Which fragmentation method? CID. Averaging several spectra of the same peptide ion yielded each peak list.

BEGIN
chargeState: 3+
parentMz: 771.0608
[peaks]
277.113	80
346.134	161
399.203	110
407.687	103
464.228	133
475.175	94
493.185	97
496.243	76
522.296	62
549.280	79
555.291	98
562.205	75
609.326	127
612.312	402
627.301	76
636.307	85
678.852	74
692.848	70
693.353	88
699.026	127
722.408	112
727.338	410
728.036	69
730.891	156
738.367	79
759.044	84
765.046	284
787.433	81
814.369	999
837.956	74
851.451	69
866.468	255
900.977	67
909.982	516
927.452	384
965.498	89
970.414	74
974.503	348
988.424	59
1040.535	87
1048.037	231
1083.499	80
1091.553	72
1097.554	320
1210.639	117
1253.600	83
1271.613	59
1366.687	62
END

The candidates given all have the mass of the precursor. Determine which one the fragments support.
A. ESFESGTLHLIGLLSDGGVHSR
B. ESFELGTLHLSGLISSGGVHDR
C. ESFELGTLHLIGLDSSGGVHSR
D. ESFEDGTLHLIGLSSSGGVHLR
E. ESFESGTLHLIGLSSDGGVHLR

Answer: A

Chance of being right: 99%
Ions assigned:
int(FE) 277.113
b3-18 346.134
y3 399.203
y8(2+) 407.687
y9(2+) 464.228
b4-18 475.175
b4 493.185
y11(2+) 549.280
y5 555.291
b5-18 562.205
y6 612.312
b12-18(2+) 627.301
b12(2+) 636.307
b13(2+) 692.848
b13(2+) isotope 693.353
y20(3+) 699.026
y7 727.338
y21(3+) 728.036
y14(2+) 730.891
parent-18(3+) 765.046
y15(2+) 787.433
y8 814.369
y16(2+) 837.956
y17(2+) 866.468
y18-18(2+) 900.977
y18(2+) 909.982
y9 927.452
y19-18(2+) 965.498
b9-18 970.414
y19(2+) 974.503
b9 988.424
y10 1040.535
y20(2+) 1048.037
b10-18 1083.499
y21(2+) 1091.553
y11 1097.554
y12 1210.639
b12-18 1253.600
b12 1271.613
b13-18 1366.687